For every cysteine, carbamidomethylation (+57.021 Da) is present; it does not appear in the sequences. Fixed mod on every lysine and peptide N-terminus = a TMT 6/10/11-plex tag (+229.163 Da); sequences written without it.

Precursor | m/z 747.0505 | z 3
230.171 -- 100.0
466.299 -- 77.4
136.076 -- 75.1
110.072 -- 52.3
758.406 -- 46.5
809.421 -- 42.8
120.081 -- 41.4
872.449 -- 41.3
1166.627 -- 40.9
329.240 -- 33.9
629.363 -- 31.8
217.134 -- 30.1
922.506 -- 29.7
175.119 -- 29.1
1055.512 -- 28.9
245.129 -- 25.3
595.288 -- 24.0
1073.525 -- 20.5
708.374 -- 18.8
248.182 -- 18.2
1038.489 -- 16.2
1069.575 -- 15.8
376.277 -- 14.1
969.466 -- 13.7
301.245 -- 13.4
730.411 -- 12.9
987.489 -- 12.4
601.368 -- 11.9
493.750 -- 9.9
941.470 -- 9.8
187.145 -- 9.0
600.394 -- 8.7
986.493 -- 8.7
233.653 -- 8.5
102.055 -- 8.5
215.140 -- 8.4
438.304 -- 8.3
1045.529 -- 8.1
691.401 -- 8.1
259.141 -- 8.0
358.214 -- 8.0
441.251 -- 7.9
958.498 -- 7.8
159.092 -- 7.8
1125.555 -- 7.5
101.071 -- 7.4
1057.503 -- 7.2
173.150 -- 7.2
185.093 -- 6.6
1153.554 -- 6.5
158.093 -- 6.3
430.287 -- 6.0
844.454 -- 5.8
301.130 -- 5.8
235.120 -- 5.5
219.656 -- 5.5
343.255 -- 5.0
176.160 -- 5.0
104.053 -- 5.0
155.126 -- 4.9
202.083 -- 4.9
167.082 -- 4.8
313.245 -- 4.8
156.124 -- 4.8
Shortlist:
- VHYENNSPFLTITSMTR | 0.99
Monoisotopic mass: 2238.1306 Da
Precursor mass error: -0.4 ppm
Intensity explained: 85%
Cleavages seen: 13 of 16
Taxon: Homo sapiens
Residues whose order the peaks leave open: T13-T16
Peak assignments: 102.055: immonium E; 104.053: immonium M; 110.072: immonium H; 120.081: immonium F; 136.076: immonium Y; 158.093: y1-NH3; 167.082: internal SP-H2O; 175.119: y1; 185.093: internal SP; 187.145: internal LT-CO; 202.083: internal NS; 215.140: internal LT; 217.134: internal PF-CO; 230.171: cleaved tag; 233.653: b2++; 245.129: internal PF; 259.141: y2-NH3; 301.130: internal HY; 301.245: a1; 329.240: b1; 358.214: internal PFL; 438.304: a2; 466.299: b2; 493.750: b6++; 595.288: y5; 601.368: a3; 629.363: b3; 708.374: y6; 730.411: a4; 758.406: b4; 809.421: y7; 844.454: a5; 872.449: b5; 922.506: y8; 958.498: a6; 969.466: b6-NH3; 986.493: b6; 1045.529: a7; 1055.512: b7-H2O; 1069.575: y9; 1073.525: b7; 1153.554: b8-NH3; 1166.627: y10

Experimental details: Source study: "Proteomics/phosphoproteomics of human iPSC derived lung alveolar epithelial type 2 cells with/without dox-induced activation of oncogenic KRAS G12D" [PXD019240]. This sample is of Homo sapiens origin. Peptides were produced with trypsin as the protease. Run on Q Exactive HF-X. Note that fragments of known charge are reported as if singly charged.